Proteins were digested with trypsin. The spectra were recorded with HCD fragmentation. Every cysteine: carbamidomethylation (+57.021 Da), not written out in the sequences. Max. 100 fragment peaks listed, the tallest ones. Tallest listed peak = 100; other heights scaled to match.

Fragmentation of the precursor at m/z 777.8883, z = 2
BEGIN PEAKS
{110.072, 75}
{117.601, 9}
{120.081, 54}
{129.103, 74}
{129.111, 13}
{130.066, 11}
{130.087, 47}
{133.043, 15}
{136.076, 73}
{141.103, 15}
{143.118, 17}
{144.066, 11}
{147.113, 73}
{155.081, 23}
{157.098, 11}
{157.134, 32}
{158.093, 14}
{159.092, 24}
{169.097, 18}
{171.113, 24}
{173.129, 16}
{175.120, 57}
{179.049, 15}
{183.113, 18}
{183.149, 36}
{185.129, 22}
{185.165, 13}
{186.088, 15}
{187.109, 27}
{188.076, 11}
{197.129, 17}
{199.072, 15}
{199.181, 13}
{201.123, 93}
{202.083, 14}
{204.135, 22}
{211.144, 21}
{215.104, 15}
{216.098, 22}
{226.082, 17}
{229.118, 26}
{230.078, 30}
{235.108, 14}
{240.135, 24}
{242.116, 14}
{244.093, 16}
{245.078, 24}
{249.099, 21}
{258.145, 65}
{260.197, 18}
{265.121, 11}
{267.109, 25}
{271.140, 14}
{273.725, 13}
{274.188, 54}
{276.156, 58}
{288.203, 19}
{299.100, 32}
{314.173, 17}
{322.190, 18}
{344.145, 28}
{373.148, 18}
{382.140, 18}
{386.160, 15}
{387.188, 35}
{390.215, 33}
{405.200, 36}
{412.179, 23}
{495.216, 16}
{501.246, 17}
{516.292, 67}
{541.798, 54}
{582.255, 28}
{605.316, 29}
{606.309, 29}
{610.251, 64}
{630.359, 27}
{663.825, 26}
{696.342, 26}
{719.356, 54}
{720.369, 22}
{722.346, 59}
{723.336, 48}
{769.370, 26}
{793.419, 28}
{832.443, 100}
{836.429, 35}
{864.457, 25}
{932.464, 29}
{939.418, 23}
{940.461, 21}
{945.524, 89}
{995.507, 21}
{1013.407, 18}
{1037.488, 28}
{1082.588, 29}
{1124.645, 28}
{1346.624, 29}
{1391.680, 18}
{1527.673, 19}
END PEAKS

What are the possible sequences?
DIDEHLLNSIEEK (0.99)

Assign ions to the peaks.
y1 at 147.113, y2 at 276.156, y3 at 405.200, y5 at 605.316, y6 at 719.356, y7 at 832.443, y8 at 945.524, y9 at 1082.588, y9²⁺ at 541.798, y10²⁺ at 606.309, y11²⁺ at 663.825, y12²⁺ at 720.369, b2 at 229.118, b3 at 344.145, b5 at 610.251, b6 at 723.336, b7 at 836.429, b9 at 1037.488, y1-H2O at 129.103, y1-NH3 at 130.087, y2-H2O at 258.145, y3-H2O at 387.188, b8-H2O at 932.464, a2 at 201.123, a5 at 582.255, prec-NH3²⁺ at 769.370, NS internal at 202.083, DE internal at 245.078, EH-H2O internal at 249.099, EH internal at 267.109, imm(H) at 110.072

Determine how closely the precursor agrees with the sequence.
The calculated m/z is 777.8859, so the error is +3.0 ppm.

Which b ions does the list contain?
b2, b3, b5, b6, b7 and b9.